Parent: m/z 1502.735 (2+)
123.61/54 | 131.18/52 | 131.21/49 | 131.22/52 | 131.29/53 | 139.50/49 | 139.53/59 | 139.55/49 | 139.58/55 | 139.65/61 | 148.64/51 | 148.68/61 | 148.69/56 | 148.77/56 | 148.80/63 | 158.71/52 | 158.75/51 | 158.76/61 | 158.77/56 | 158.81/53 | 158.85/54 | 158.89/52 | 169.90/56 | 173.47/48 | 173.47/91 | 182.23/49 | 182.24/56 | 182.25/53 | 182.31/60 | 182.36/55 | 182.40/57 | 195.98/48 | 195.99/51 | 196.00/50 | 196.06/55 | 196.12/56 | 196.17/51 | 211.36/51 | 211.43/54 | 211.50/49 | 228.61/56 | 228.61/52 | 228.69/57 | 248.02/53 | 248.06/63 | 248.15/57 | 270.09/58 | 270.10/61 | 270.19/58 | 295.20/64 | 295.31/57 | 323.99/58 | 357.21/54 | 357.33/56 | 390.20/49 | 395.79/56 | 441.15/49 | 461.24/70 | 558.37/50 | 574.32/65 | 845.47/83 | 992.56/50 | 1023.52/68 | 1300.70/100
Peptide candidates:
#1 LGILDASEC[+57.0215]PPTFSTDPNMITGIIAGGEK [uncertain]
Measured neutral mass: 3003.455 Da
Peaks accounted for:
mz,ion
390.20,y4+
461.24,y5+
574.32,y6+
845.47,y9+
1023.52,y20++
1300.70,y13+

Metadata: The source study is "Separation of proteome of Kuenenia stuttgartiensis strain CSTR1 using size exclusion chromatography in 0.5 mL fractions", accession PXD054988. Sampled organism(s): Candidatus Kuenenia stuttgartensis. Experimental condition: run type: fraction series; strain: CSTR1; material: cell extract; extract: size exclusion fraction F18 (0.5 mL); fraction: F18. Proteolytic enzyme: trypsin. Peptides were fragmented with HCD and the spectra were recorded on Orbitrap Fusion.